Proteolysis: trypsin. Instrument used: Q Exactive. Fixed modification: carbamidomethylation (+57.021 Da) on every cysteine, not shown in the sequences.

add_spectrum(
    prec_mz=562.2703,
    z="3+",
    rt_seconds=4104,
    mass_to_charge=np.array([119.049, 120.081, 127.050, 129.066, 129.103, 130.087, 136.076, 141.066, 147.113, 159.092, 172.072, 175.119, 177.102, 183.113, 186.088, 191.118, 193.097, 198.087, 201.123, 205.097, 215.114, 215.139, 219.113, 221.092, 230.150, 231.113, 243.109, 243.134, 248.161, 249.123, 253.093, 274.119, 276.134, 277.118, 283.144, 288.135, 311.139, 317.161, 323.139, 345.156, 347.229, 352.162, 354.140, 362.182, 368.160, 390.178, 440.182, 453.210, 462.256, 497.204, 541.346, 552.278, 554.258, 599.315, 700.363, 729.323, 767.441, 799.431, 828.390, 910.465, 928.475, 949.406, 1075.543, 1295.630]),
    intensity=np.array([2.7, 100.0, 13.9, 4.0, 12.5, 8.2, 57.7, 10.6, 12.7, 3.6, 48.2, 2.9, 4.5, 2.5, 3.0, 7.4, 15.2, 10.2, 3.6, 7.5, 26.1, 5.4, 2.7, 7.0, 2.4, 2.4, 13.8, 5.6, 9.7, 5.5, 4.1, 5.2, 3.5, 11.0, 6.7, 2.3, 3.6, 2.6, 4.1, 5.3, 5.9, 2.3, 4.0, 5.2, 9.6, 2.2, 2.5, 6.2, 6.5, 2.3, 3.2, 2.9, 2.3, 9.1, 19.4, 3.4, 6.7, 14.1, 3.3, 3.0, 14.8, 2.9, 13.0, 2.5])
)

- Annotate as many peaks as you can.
  y1 (147.11), y2 (248.16), y3 (347.23), y4 (462.26), y5 (599.32), y6 (700.36), y7 (799.43), y8 (928.48), y9 (1075.54), y11 (1295.63), b3 (172.07), b4 (243.11), b5 (390.18), y1-H2O (129.10), y1-NH3 (130.09), y2-H2O (230.15), y8-H2O (910.47), a4 (215.11), a5 (362.18), GA internal (129.07), FG-CO internal (177.10), VT-H2O internal (183.11), GGA internal (186.09), AF-CO internal (191.12), GY-CO internal (193.10), VT internal (201.12), FG internal (205.10), AF internal (219.11), GY internal (221.09), FE-CO internal (249.12), HD internal (253.09), GAF internal (276.13), FE internal (277.12), YF-CO internal (283.14), YF internal (311.14), HDV internal (352.16), THD internal (354.14), FGY internal (368.16), YFE internal (440.18), VTHD internal (453.21), GYFE internal (497.20), Imm-F (120.08), Imm-Y (136.08)

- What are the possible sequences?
  GGGAFGYFEVTHDVTK (prob. 99%)

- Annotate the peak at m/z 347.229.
  The peak at m/z 347.229 is the ion y3, which here means the last 3 residues (VTK), charge 1+.

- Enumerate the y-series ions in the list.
  y1, y2, y3, y4, y5, y6, y7, y8, y9 and y11.

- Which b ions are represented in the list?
  b3, b4 and b5.